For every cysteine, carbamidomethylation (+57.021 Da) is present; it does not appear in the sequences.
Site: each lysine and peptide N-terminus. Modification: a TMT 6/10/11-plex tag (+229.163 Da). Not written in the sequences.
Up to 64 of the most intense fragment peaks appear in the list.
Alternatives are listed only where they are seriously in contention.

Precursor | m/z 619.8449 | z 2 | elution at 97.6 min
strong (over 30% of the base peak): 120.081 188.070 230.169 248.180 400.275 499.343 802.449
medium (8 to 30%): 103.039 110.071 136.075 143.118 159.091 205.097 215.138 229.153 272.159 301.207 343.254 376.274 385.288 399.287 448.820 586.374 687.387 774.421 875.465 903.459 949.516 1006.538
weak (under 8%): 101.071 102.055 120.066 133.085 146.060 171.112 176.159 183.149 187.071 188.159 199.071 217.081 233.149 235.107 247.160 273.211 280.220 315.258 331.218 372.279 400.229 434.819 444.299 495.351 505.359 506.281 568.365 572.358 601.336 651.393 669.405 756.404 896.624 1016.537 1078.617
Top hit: AVVSTDFGLT (99%)
Modified residues: only the fixed ones
Molecular formula: C53[13C]4H92N11[15N]O18
Calculated mass: 1237.6757 Da
Protein's organism: Equus caballus
Neutral mass: 1237.675 Da
Termini: one end was not made by the enzyme
Peak assignments: F immonium = 120.081; b6 = 802.449; whole tag = 230.169; b2 = 400.275; b3 = 499.343; b8 = 1006.538; b1 = 301.207; FG internal = 205.097; GL-CO internal = 143.118; y3-H2O = 272.159; b4 = 586.374; b7 = 949.516; y2-H2O = 215.138; y1-H2O = 102.055; b5-H2O = 669.405; b4-H2O = 568.365; TD internal = 217.081; y1 = 120.066; a2 = 372.279; GL internal = 171.112; y2 = 233.149; a1 = 273.211; TD-H2O internal = 199.071

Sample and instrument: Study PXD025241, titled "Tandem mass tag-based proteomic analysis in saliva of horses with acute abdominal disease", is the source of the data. The material is from Equus caballus. The study asks how the salivary proteome of horses changes with acute abdominal disease, to find possible biomarkers. Saliva from diseased horses and healthy horses was labelled with TMT 6-plex and run in multiplexed sets, each containing a pooled internal standard. Sample details: material: saliva; mixed conditions: acute abdominal disease and healthy horses with pooled internal standard. Proteins were digested with trypsin. The spectra were recorded on Q Exactive Plus.